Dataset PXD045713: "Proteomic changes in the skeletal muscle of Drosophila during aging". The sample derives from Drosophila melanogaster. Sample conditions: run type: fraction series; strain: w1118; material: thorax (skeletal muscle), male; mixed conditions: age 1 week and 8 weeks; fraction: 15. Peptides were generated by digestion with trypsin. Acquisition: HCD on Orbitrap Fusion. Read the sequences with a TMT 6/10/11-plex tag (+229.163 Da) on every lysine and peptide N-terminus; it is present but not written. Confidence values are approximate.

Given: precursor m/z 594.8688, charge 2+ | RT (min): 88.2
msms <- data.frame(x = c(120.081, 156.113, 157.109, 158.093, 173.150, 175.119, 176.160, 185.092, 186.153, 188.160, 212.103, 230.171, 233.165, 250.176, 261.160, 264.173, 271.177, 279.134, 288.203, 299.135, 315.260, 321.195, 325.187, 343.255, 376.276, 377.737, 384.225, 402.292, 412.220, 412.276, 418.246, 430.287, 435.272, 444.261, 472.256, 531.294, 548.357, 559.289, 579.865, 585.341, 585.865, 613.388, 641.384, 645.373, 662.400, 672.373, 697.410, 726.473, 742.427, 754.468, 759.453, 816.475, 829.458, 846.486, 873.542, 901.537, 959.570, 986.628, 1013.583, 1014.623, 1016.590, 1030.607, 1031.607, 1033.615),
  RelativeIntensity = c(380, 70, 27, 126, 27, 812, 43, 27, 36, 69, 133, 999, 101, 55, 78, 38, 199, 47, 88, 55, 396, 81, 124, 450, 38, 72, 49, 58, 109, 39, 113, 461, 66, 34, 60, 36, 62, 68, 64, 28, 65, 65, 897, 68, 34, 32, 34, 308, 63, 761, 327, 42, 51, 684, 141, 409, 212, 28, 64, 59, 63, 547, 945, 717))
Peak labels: intact tag 230.171, b4 641.384, y1 175.119, b5 754.468, y7 846.486, b2 430.287, b1 343.255, b6 901.537, a1 315.260, imm F 120.081, y6 759.453, a5 726.473, y2-NH3 271.177, a6 873.542, int PN 212.103, y1-NH3 158.093, int PNL 325.187, y3-NH3 418.246, int SPNL 412.220, int LF-CO 233.165, y2 288.203, int LF 261.160, y5-NH3 645.373, y3 435.272, a4 613.388, prec-H2O++ 585.865, y6-NH3 742.427, y4 548.357, int PNLF 472.256, b7 1014.623, a2 402.292, int SPN 299.135, y7-NH3 829.458, b2-H2O 412.276, y5 662.400, int PNLFL 585.341, a7 986.628, int SP 185.092, y1-H2O 157.109
Leading candidate: ISPNLFLR
Confidence: high, 99%
PTMs: only the fixed ones
Chemical formula: C53[13C]4H94N13[15N]O13
Calculated monoisotopic mass: 1187.7229 Da
Error: +0.1 ppm
Intensity explained: 72%
Bond coverage: 7 of 7
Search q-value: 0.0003
Order taken from the database: none